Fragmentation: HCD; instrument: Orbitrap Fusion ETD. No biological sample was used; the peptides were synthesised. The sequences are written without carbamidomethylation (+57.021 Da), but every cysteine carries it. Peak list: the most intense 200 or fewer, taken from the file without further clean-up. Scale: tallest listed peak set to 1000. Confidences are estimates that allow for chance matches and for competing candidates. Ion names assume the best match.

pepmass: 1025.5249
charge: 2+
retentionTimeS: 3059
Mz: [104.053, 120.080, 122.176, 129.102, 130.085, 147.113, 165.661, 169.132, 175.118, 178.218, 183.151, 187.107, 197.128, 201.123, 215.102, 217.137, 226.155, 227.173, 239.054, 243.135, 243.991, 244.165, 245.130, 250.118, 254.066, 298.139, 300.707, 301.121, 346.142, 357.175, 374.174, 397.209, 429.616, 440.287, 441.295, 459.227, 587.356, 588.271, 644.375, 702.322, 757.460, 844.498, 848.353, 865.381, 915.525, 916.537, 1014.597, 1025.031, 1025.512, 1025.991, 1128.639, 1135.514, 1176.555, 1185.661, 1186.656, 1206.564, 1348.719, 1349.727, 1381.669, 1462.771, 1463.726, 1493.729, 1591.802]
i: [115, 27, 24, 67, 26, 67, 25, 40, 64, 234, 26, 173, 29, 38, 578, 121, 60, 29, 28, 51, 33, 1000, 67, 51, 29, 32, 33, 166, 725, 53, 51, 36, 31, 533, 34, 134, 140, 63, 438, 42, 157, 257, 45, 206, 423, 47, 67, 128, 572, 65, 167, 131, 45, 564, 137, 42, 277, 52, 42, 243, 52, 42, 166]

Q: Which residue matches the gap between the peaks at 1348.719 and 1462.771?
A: Spacing 114.052 -> asparagine (N), residue mass 114.043.

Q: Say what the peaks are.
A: 147.11: y1, 244.17: y2, 440.29: y4, 587.36: y5, 644.38: y6, 757.46: y7, 844.50: y8, 915.53: y9, 1014.60: y10, 1128.64: y11, 1185.66: y12, 1348.72: y13, 1462.77: y14, 1591.80: y15, 215.10: b2, 346.14: b3, 459.23: b4, 588.27: b5, 702.32: b6, 865.38: b7, 1135.51: b10, 129.10: y1-H2O, 130.09: y1-NH3, 226.16: y2-H2O, 848.35: b7-NH3, 187.11: a2, 1025.51: prec++, 169.13: internal-PV-CO, 197.13: internal-PV, 201.12: internal-SL, 217.14: internal-ML-CO, 243.14: internal-LE, 245.13: internal-ML, 357.18: internal-LEN, 374.17: internal-MLE, 104.05: imm M, 120.08: imm F, 441.30: y4 13C, 916.54: y9 13C, 1186.66: y12 13C, 1349.73: y13 13C

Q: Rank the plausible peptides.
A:
1. DVMLENYGNVASLGFPVPK (prob. 99%)

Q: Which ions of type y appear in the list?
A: y1, y2, y4, y5, y6, y7, y8, y9, y10, y11, y12, y13, y14 and y15.

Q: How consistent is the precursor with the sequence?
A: The expected m/z is 1025.5193, making the error +5.4 ppm.

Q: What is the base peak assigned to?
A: Assignment for m/z 244.165: y2, i.e. the last 2 residues (PK), charge 1+.